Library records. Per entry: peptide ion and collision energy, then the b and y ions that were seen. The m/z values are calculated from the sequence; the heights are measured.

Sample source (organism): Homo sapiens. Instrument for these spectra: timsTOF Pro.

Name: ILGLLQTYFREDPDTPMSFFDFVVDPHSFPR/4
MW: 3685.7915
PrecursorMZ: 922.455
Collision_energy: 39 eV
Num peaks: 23
227.175 24 b2
284.197 100 b3
322.169 64 y5++
370.696 88 y6++
397.281 36 b4
477.743 91 y8++
506.272 43 y4
510.365 59 b5
527.277 77 y9++
600.812 50 y10++
638.424 41 b6
740.384 89 y6
805.394 38 y13++
855.411 17 y7
881.954 99 b15++
954.479 41 y8
962.956 52 y16++
1053.548 55 y9
1113.051 27 b19++
1119.520 47 y19++
1200.616 36 y10
1205.704 39 b10
1315.643 49 y11

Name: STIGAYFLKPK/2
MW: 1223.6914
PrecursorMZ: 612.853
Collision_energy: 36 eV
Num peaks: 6
372.261 100 y3
485.345 29 y4
632.413 51 y5
795.476 44 y6
866.513 69 y7
923.535 74 y8

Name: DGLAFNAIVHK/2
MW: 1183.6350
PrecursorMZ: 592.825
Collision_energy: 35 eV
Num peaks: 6
284.172 93 y2
383.240 42 y3
567.361 62 y5
681.404 65 y6
828.473 64 y7
899.510 100 y8

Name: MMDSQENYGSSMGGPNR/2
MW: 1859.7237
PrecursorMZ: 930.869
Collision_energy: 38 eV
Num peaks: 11
386.215 99 y3
500.258 72 y5
593.206 94 b5
631.298 60 y6
718.330 100 y7
722.248 83 b6
805.362 88 y8
862.384 35 y9
999.355 44 b8
1025.447 10 y10
1268.532 27 y12

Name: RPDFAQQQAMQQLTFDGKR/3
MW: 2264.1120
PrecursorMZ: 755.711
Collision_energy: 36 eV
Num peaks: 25
360.235 80 y3
369.188 41 b3
422.209 77 b7++
482.764 79 y8++
486.238 49 b8++
516.257 36 b4
521.757 37 b9++
546.793 43 y9++
587.277 79 b10++
587.294 32 b5
612.314 45 y10++
622.331 6 y5
647.832 80 y11++
715.336 64 b12++
715.352 48 b6
723.378 56 y6
771.878 33 b13++
836.462 54 y7
843.411 100 b7
964.521 66 y8
971.469 27 b8
1042.506 18 b9
1092.580 30 y9
1223.620 23 y10
1301.606 79 b11

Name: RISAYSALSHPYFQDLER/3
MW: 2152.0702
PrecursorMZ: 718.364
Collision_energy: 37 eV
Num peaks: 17
417.246 62 y3
534.261 100 y8++
543.788 75 b10++
591.325 19 b5
602.791 17 y9++
660.331 30 y5
678.357 50 b6
749.394 12 b7
807.400 23 y6
811.410 35 b14++
862.478 34 b8
949.510 60 b9
970.463 28 y7
989.987 44 b17++
1067.516 58 y8
1086.569 29 b10
1204.575 39 y9

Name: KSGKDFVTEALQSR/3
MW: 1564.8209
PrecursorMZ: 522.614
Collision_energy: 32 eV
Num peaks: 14
390.210 100 y3
401.251 50 b4
496.756 64 b9++
503.294 63 y4
516.278 62 b5
574.331 94 y5
663.346 67 b6
675.854 74 y12++
703.373 81 y6
762.414 71 b7
804.421 67 y7
863.462 63 b8
903.489 98 y8
1165.585 31 y10

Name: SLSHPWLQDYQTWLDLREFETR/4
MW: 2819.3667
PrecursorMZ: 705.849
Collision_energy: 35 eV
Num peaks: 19
425.214 43 b4
475.248 5 b8++
475.756 55 y7++
533.270 48 y8++
589.812 48 y9++
682.852 63 y10++
708.346 28 b6
728.846 55 b12++
733.375 100 y11++
797.405 55 y12++
821.430 25 b7
837.421 14 y6
878.936 21 y13++
936.450 55 y14++
949.489 34 b8
950.505 47 y7
1000.479 64 y15++
1064.516 17 b9
1227.579 15 b10

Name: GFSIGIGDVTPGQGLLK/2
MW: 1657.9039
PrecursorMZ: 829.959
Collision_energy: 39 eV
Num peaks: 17
292.129 100 b3
430.302 41 y4
462.235 39 b5
558.361 18 y5
575.319 46 b6
615.382 29 y6
712.435 62 y7
747.367 40 b8
813.483 20 y8
846.436 84 b9
912.551 23 y9
947.483 28 b10
1027.578 23 y10
1084.600 27 y11
1197.684 43 y12
1254.705 29 y13
1454.821 27 y15